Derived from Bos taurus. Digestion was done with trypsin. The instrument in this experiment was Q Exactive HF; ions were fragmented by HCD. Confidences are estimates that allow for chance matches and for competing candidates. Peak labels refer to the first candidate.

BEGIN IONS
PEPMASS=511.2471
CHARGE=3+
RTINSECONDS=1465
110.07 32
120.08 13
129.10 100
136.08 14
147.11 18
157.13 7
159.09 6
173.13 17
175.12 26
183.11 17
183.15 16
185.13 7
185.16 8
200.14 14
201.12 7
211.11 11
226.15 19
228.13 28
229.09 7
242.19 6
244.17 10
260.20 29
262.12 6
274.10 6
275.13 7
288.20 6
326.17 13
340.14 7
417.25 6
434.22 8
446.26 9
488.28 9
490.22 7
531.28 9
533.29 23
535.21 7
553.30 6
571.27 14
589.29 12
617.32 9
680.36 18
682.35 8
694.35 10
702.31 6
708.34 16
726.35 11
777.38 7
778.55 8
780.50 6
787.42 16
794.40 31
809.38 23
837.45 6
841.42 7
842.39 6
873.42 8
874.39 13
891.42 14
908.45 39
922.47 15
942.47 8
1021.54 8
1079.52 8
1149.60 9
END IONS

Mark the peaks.
y_1 +R	175.12
y_4 +EEG	490.22
y_5 +V	589.29
y_6 +H	726.35
y_7 +F	873.42
y_12++	702.31
b_2 +KA	200.14
y_5-H2O	571.27
y_6-H2O	708.34
b_2-NH3	183.11
int(ESG)	274.10
imm H	110.07
imm F	120.08
imm W	159.09

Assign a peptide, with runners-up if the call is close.
KAESGWFHVEEGR
Confidence: 99%

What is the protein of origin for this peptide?
17S U2 SnRNP complex component HTATSF1 (HTATSF1, A0A3Q1ML81), residues 119 to 131.

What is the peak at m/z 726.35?
You are looking at y_6 at m/z 726.35, which corresponds to the last 6 residues (HVEEGR), charge 1+.